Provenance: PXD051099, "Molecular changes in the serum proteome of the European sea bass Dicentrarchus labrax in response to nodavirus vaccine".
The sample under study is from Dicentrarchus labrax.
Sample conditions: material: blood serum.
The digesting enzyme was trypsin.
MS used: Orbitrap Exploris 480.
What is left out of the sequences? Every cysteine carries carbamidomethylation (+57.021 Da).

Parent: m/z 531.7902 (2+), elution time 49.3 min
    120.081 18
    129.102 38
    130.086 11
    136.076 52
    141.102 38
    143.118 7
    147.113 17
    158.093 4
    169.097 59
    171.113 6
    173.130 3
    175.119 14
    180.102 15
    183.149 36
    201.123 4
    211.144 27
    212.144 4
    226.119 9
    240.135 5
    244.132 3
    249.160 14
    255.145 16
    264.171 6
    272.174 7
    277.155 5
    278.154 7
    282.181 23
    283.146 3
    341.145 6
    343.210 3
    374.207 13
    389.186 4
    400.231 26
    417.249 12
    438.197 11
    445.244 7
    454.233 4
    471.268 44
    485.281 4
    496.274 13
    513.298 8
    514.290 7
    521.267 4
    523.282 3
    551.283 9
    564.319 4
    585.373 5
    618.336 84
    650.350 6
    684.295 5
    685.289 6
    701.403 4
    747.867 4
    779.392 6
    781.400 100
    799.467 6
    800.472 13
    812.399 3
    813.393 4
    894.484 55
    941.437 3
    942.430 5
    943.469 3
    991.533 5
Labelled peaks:
  175.119 y1 +R
  272.174 y2 +P
  343.210 y3 +A
  400.231 y4 +G
  471.268 y5 +A
  618.336 y6 +F
  781.400 y7 +Y
  894.484 y8 +L
  991.533 y9 +P
  496.274 y9^2
  169.097 b2 +AP
  282.181 b3 +L
  445.244 b4 +Y
  158.093 y1-NH3
  255.145 y2-NH3
  264.171 b3-H2O
  141.102 a2
  417.249 a4
  523.282 prec-NH3^2
  183.149 int PL-CO
  211.144 int PL
  226.119 int GAP
  249.160 int LY-CO
  277.155 int LY
  374.207 int PLY
  120.081 imm. F
  136.076 imm. Y
Candidate peptides:
1. APLYFAGAPR - very strong, 99%
Modifications: none | Theoretical neutral mass: 1061.5658 Da | Error: +0.0 ppm | Matched intensity: 73% | Cleavages seen: 9 of 9 | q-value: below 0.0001 | Observed mass: 1061.566 Da | Residues whose order the peaks leave open: none